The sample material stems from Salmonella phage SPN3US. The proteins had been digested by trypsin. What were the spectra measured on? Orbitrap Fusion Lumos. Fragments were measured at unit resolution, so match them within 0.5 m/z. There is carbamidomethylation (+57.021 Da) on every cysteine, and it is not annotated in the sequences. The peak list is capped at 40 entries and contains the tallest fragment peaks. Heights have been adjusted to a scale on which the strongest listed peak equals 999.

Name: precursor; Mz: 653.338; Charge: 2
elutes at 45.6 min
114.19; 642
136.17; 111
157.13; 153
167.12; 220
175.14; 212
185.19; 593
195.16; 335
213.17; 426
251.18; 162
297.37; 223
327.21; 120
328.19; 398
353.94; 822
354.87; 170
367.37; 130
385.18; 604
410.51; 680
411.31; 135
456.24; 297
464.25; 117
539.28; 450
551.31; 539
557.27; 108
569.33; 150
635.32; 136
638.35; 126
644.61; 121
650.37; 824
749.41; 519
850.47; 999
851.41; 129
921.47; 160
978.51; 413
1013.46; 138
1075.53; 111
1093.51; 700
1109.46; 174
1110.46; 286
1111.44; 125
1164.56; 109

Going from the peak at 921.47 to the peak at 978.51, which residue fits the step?
The distance between the peaks is 57.04, which fits the residue mass of glycine (G), 57.02.

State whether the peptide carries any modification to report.
Yes, this peptide has acetylation on the N-terminus.

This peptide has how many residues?
It has 13 residues.

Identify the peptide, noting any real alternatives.
* (ac)-VADGATVVSTSTR (fairly confident)

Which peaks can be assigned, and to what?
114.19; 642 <a(1)+>
136.17; 111 <?>
157.13; 153 <y(1)-H2O+>
167.12; 220 <?>
175.14; 212 <y(1)+>
185.19; 593 <a(2)+>
195.16; 335 <b(2)-H2O+>
213.17; 426 <b(2)+>
251.18; 162 <?>
297.37; 223 <?>
327.21; 120 <?>
328.19; 398 <b(3)+>
353.94; 822 <?>
354.87; 170 <?>
367.37; 130 <?>
385.18; 604 <b(4)+>
410.51; 680 <?>
411.31; 135 <?>
456.24; 297 <b(5)+>
464.25; 117 <y(4)+>
539.28; 450 <b(6)-H2O+>
551.31; 539 <y(5)+>
557.27; 108 <b(6)+>
569.33; 150 <?>
635.32; 136 <?>
638.35; 126 <b(7)-H2O+>
644.61; 121 <precursor-H2O++>
650.37; 824 <y(6)+>
749.41; 519 <y(7)+>
850.47; 999 <y(8)+>
851.41; 129 <y(8)+ isotope>
921.47; 160 <y(9)+>
978.51; 413 <y(10)+>
1013.46; 138 <?>
1075.53; 111 <y(11)-H2O+>
1093.51; 700 <y(11)+>
1109.46; 174 <?>
1110.46; 286 <?>
1111.44; 125 <?>
1164.56; 109 <y(12)+>

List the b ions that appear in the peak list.
b2, b3, b4, b5 and b6.

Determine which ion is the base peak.
You are looking at y(8)+ at m/z 850.47, which corresponds to the last 8 residues (TVVSTSTR), charge 1+.

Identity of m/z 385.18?
m/z 385.18, ion b(4)+, the first 4 residues (VADG), charge 1+.